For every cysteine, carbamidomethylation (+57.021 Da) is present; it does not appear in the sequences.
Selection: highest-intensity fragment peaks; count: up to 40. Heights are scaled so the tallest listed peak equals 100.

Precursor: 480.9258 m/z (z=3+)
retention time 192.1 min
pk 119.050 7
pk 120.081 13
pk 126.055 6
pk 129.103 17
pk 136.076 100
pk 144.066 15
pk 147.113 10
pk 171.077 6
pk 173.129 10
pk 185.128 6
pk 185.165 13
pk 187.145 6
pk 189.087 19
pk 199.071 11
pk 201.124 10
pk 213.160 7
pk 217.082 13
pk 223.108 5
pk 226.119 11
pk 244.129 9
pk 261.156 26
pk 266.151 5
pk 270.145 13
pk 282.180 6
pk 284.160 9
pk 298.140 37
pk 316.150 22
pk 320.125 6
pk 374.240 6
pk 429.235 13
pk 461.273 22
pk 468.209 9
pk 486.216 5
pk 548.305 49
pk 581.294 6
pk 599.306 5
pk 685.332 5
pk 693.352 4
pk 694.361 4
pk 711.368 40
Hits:
#1 DTVLSTLYSSLNK 0.99
Monoisotopic mass: 1439.7508 Da | Precursor error: +3.3 ppm | Cleavages seen: 9 of 12 | From protein: WD repeat- and FYVE domain-containing protein 4 (WDFY4, Q6ZS81) | Residues: 2004-2016 | Species: Homo sapiens | Measured neutral mass: 1439.756 Da | Order taken from the database: D1-T2, S5-L7
Peak assignments:
pk 119.050 7 <none>
pk 120.081 13 <none>
pk 126.055 6 <none>
pk 129.103 17 <y1-H2O>
pk 136.076 100 <imm Y>
pk 144.066 15 <none>
pk 147.113 10 <y1>
pk 171.077 6 <none>
pk 173.129 10 <internal TV-CO>
pk 185.128 6 <none>
pk 185.165 13 <internal VL-CO>
pk 187.145 6 <none>
pk 189.087 19 <a2>
pk 199.071 11 <b2-H2O>
pk 201.124 10 <internal TV>
pk 213.160 7 <internal VL>
pk 217.082 13 <b2>
pk 223.108 5 <none>
pk 226.119 11 <none>
pk 244.129 9 <y2-NH3>
pk 261.156 26 <y2>
pk 266.151 5 <none>
pk 270.145 13 <none>
pk 282.180 6 <none>
pk 284.160 9 <none>
pk 298.140 37 <b3-H2O>
pk 316.150 22 <b3>
pk 320.125 6 <none>
pk 374.240 6 <y3>
pk 429.235 13 <b4>
pk 461.273 22 <y4>
pk 468.209 9 <none>
pk 486.216 5 <none>
pk 548.305 49 <y5>
pk 581.294 6 <none>
pk 599.306 5 <b6-H2O>
pk 685.332 5 <none>
pk 693.352 4 <y6-H2O>
pk 694.361 4 <none>
pk 711.368 40 <y6>

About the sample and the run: Origin (species): Homo sapiens. Sample details: material: formalin-fixed paraffin-embedded tumor tissue; clinical group: diffuse large B-cell lymphoma; mixed: patient tumor and super-SILAC cell line standard; extract: tryptic peptides, strong anion exchange fractionation. Proteolytic enzyme: trypsin. Fragmentation method: HCD.